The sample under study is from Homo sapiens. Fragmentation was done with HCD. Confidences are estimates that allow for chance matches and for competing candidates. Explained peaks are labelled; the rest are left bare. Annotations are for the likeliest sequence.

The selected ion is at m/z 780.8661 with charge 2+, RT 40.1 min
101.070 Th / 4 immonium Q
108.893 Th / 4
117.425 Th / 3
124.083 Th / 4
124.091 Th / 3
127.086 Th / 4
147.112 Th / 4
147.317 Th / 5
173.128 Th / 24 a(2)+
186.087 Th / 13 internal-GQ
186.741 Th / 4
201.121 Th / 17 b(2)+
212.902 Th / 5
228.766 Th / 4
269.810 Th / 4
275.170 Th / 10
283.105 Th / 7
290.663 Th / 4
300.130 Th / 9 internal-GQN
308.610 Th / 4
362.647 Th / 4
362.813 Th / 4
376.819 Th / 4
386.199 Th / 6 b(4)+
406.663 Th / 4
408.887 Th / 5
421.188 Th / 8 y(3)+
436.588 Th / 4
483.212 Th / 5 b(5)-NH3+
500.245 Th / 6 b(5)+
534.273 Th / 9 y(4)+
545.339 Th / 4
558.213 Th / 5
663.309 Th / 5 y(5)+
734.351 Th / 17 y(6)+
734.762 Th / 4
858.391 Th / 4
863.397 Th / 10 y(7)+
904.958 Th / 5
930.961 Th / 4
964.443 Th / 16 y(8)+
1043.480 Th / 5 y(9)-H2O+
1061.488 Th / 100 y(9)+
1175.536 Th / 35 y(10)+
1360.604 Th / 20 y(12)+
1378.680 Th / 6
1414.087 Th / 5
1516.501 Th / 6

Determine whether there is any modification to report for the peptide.
No modifications to list.

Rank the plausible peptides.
{"SLGQNPTEAELRDM": "99%"}

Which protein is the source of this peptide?
Calmodulin-like protein 3 (CALML3, P27482), residues 39 to 52.